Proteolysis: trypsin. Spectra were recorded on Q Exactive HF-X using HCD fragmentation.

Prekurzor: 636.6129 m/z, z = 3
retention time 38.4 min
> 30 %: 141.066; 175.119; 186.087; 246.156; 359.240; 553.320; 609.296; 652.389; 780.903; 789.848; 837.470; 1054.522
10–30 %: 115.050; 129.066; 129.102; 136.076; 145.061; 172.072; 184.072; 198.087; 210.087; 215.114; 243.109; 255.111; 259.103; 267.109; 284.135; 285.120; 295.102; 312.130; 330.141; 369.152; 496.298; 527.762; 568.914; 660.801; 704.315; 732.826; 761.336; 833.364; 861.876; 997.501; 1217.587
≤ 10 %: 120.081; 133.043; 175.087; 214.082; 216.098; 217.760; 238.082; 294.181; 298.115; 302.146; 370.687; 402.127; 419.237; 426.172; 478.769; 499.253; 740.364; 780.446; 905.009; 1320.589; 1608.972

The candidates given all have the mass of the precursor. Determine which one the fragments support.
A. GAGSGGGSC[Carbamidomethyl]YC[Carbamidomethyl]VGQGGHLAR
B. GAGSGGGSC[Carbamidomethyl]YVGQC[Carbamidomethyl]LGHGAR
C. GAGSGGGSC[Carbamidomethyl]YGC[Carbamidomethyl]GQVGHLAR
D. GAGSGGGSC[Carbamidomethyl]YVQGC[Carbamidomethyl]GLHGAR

(C)

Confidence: 0.98
Fragment assignments:
* 115.05 = internal GG
* 129.07 = b(2)
* 133.04 = imm C(cam)
* 136.08 = imm Y
* 145.06 = internal GS
* 172.07 = internal GGG
* 175.12 = y(1)
* 186.09 = b(3)
* 198.09 = internal AGS-H2O
* 216.10 = internal AGS
* 246.16 = y(2)
* 255.11 = b(4)-H2O
* 259.10 = internal GSGG
* 302.15 = a(5)
* 312.13 = b(5)-H2O
* 330.14 = b(5)
* 359.24 = y(3)
* 369.15 = b(6)-H2O
* 419.24 = y(8)^2
* 426.17 = b(7)-H2O
* 496.30 = y(4)
* 499.25 = y(9)^2
* 527.76 = y(10)^2
* 553.32 = y(5)
* 609.30 = y(11)^2
* 652.39 = y(6)
* 732.83 = y(13)^2
* 761.34 = y(14)^2
* 780.45 = y(7)
* 789.85 = y(15)^2
* 837.47 = y(8)
* 861.88 = y(17)^2
* 997.50 = y(9)
* 1054.52 = y(10)
* 1217.59 = y(11)